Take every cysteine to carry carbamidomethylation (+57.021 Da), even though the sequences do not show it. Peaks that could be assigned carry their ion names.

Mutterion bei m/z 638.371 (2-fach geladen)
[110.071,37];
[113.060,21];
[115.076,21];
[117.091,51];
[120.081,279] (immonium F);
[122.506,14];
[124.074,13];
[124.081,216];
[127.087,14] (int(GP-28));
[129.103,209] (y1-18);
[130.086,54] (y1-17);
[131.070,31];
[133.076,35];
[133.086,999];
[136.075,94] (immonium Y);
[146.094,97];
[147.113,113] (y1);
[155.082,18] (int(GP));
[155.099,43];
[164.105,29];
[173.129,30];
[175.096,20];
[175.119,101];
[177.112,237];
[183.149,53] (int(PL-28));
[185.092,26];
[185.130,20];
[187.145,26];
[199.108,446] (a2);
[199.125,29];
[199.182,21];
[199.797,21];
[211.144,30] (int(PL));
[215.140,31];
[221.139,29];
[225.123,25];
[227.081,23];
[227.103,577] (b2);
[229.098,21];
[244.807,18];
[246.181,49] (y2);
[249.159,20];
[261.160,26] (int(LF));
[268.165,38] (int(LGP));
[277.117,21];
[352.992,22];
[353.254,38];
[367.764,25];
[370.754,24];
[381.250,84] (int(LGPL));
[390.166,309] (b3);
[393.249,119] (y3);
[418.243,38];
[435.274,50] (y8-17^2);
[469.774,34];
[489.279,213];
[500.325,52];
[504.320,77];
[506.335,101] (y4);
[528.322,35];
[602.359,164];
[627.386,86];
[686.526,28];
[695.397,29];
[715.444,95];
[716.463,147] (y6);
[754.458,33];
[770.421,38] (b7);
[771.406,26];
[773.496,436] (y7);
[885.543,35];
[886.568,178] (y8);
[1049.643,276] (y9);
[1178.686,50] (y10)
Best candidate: PEYLGPLLFVK 99%
Molecular formula: C64H98N12O15 | Intensity explained: 53% | Backbone bonds with an ion: 9 of 10 | From protein: Polyunsaturated fatty acid lipoxygenase ALOX15 (ALOX15, P16050) | Position in protein: 54-64 | Organism: Homo sapiens | Precursor neutral mass: 1274.727 Da | Order taken from the database: P6-L7

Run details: The specimen is from Homo sapiens. MS2 fragmentation method: HCD.